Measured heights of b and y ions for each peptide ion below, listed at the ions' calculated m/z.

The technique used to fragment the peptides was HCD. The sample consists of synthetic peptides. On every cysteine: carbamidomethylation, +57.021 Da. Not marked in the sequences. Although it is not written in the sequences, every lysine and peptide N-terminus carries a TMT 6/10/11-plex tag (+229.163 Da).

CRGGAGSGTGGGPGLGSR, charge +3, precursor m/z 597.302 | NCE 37
175.119 [37.6] = y1
262.151 [8.6] = y2
273.655 [12.9] = b2++
293.669 [35.5] = y6++
319.172 [22.6] = y3
394.705 [10.8] = b6++
432.257 [9.7] = y4
438.221 [15.1] = b7++
466.732 [21.5] = b8++
489.278 [25.8] = y5
517.256 [18.3] = b9++
545.767 [26.9] = b10++
574.277 [33.3] = b11++
586.331 [40.9] = y6
602.788 [87.1] = b12++
679.825 [100.0] = b14++
700.374 [37.6] = y8
736.367 [23.7] = b15++
757.395 [83.9] = y9
764.878 [24.7] = b16++
808.394 [19.4] = b17++
858.443 [24.7] = y10
915.464 [35.5] = y11
1059.518 [10.8] = y13
1187.576 [9.7] = y15

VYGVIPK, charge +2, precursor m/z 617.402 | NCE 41
329.239 [30.0] = b1
376.276 [14.0] = y1
473.328 [100.0] = y2
492.302 [11.0] = b2
549.323 [34.0] = b3
586.413 [11.0] = y3
648.392 [46.0] = b4
685.481 [1.0] = y4
742.502 [4.0] = y5
761.476 [18.0] = b5
905.566 [6.0] = y6

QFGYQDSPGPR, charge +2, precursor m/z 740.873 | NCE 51
175.119 [47.8] = y1
272.172 [19.6] = y2
329.193 [10.9] = y3
358.229 [100.0] = b1
426.246 [38.0] = y4
505.297 [34.8] = b2
513.278 [67.4] = y5
562.319 [65.2] = b3
725.382 [15.2] = b4
853.441 [4.3] = b5
968.468 [9.8] = b6

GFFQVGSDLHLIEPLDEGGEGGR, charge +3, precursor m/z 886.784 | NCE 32
175.119 [3.0] = y1
289.162 [8.0] = y3
434.260 [3.0] = b2
493.731 [2.0] = y10++
532.247 [8.0] = y6
581.328 [4.0] = b3
659.343 [100.0] = b10++
661.290 [22.0] = y7
709.387 [16.0] = b4
715.885 [55.0] = b11++
739.865 [10.0] = y14++
772.427 [22.0] = b12++
776.317 [6.0] = y8
796.407 [5.0] = y15++
808.456 [10.0] = b5
836.948 [34.0] = b13++
865.477 [6.0] = b6
885.475 [1.0] = b14++
889.401 [3.0] = y9
942.017 [2.0] = b15++
952.509 [3.0] = b7
986.454 [76.0] = y10
999.530 [4.0] = b16++
1067.536 [49.0] = b8
1115.496 [40.0] = y11
1180.620 [48.0] = b9
1185.594 [1.0] = b20++
1186.579 [2.0] = y22++
1228.580 [47.0] = y12
1242.616 [1.0] = b22++
1317.679 [2.0] = b10
1341.664 [25.0] = y13
1478.723 [5.0] = y14
1543.847 [1.0] = b12

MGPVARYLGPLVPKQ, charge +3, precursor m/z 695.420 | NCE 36
147.076 [5.0] = y1
301.197 [9.0] = y3++
350.731 [1.0] = y4++
361.211 [17.0] = b1
418.232 [9.0] = b2
421.249 [16.0] = b6++
455.800 [2.0] = y6++
502.781 [4.0] = b7++
504.334 [5.0] = y2
559.323 [4.0] = b8++
587.834 [8.0] = b9++
601.387 [100.0] = y3
614.353 [12.0] = b4
636.360 [6.0] = b10++
685.390 [5.0] = b5
692.902 [29.0] = b11++
700.456 [13.0] = y4
735.953 [2.0] = y11++
742.436 [22.0] = b12++
790.963 [1.0] = b13++
813.540 [2.0] = y5
834.014 [5.0] = y13++
862.525 [15.0] = y14++
910.592 [5.0] = y6
967.614 [8.0] = y7
969.592 [1.0] = b14++
1080.698 [2.0] = y8
1174.660 [1.0] = b9
1243.761 [1.0] = y9
1384.797 [2.0] = b11
1483.866 [9.0] = b12

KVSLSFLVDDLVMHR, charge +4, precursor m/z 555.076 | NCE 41
175.119 [19.0] = y1
222.113 [1.0] = y3++
271.647 [2.0] = y4++
294.218 [2.0] = b1++
312.178 [11.0] = y2
328.189 [3.0] = y5++
343.752 [2.0] = b2++
387.268 [12.0] = b3++
443.218 [34.0] = y3
443.810 [21.0] = b4++
487.326 [100.0] = b5++
542.287 [28.0] = y4
544.292 [2.0] = y14+++
560.860 [86.0] = b6++
587.428 [2.0] = b1
617.402 [40.0] = b7++
655.371 [15.0] = y5
666.936 [5.0] = b8++
724.450 [8.0] = b9++
770.398 [11.0] = y6
781.963 [20.0] = b10++
885.425 [18.0] = y7
886.613 [1.0] = b4
973.645 [4.0] = b5
984.493 [5.0] = y8
1120.713 [2.0] = b6

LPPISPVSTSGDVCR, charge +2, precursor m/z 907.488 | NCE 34
175.119 [23.0] = y1
335.150 [4.0] = y2
343.254 [100.0] = b1
434.218 [64.0] = y3
440.307 [10.0] = b2
539.253 [2.0] = y10++
549.245 [4.0] = y4
582.769 [2.0] = y11++
606.266 [7.0] = y5
650.444 [5.0] = b4
687.838 [3.0] = y13++
693.298 [11.0] = y6
736.364 [43.0] = y14++
737.476 [7.0] = b5
794.346 [8.0] = y7
881.378 [24.0] = y8
933.597 [4.0] = b7
980.447 [8.0] = y9
1077.499 [58.0] = y10
1164.531 [46.0] = y11
1277.615 [15.0] = y12
1374.668 [32.0] = y13
1471.721 [93.0] = y14

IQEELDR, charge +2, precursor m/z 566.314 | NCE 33
175.119 [100.0] = y1
290.146 [3.0] = y2
343.254 [20.0] = b1
403.230 [17.0] = y3
471.313 [9.0] = b2
532.273 [11.0] = y4
600.355 [16.0] = b3
661.315 [3.0] = y5
729.398 [20.0] = b4
789.374 [9.0] = y6
842.482 [6.0] = b5
957.509 [30.0] = b6

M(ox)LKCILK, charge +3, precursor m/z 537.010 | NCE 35
376.276 [100.0] = y1
377.206 [22.0] = b1
424.277 [15.0] = b3++
489.360 [99.0] = y2
490.290 [10.0] = b2
504.293 [18.0] = b4++
560.370 [55.0] = y5++
602.444 [31.0] = y3
616.912 [80.0] = y6++
762.474 [37.0] = y4

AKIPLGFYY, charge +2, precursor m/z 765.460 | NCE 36
182.081 [5.0] = y1
301.207 [6.0] = b1
345.145 [16.0] = y2
434.805 [7.0] = b4++
491.347 [46.0] = b5++
519.857 [100.0] = b6++
593.392 [85.0] = b7++
658.465 [37.0] = b2
674.923 [26.0] = b8++
759.371 [13.0] = y6
771.549 [43.0] = b3
868.602 [1.0] = b4
872.455 [1.0] = y7
981.686 [11.0] = b5
1038.708 [19.0] = b6
1185.776 [10.0] = b7
1229.713 [4.0] = y8

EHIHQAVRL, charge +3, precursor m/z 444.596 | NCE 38
132.102 [1.0] = y1
248.639 [7.0] = b2++
288.203 [3.0] = y2
359.213 [45.0] = b1
362.217 [20.0] = y6++
373.711 [7.0] = b4++
387.271 [4.0] = y3
437.740 [7.0] = b5++
458.309 [24.0] = y4
487.288 [1.0] = y8++
496.272 [100.0] = b2
522.793 [1.0] = b7++
586.367 [42.0] = y5
609.356 [28.0] = b3
723.426 [15.0] = y6
746.415 [2.0] = b4
836.510 [2.0] = y7

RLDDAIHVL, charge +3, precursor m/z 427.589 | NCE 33
132.102 [5.0] = y1
231.170 [8.0] = y2
307.695 [10.0] = b3++
365.208 [23.0] = b4++
368.229 [2.0] = y3
400.727 [39.0] = b5++
457.269 [100.0] = b6++
525.798 [47.0] = b7++
575.333 [1.0] = b8++
614.382 [2.0] = b3
729.409 [6.0] = b4
800.446 [14.0] = b5
913.530 [26.0] = b6

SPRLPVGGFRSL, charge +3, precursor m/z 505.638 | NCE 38
132.102 [12.0] = y1
219.134 [16.0] = y2
285.682 [100.0] = b3++
317.202 [32.0] = b1
342.224 [12.0] = b4++
375.235 [2.0] = y3
390.750 [2.0] = b5++
416.737 [16.0] = y8++
440.284 [7.0] = b6++
468.795 [12.0] = b7++
473.279 [3.0] = y9++
497.306 [38.0] = b8++
522.303 [2.0] = y4
551.330 [1.0] = y10++
570.356 [10.0] = b3
570.840 [25.0] = b9++
599.856 [17.0] = y11++
636.346 [73.0] = y6
735.415 [25.0] = y7
832.468 [56.0] = y8
945.552 [11.0] = y9
993.604 [2.0] = b8

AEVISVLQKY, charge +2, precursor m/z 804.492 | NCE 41
301.207 [28.0] = b1
430.250 [100.0] = b2
529.318 [73.0] = b3
539.339 [29.0] = y2
540.337 [4.0] = y7++
642.402 [47.0] = b4
667.398 [24.0] = y3
713.955 [5.0] = b9++
729.434 [64.0] = b5
780.482 [32.0] = y4
828.503 [29.0] = b6
879.550 [10.0] = y5
941.587 [24.0] = b7
966.582 [29.0] = y6
1069.646 [10.0] = b8
1079.666 [15.0] = y7
1178.735 [6.0] = y8
1307.777 [3.0] = y9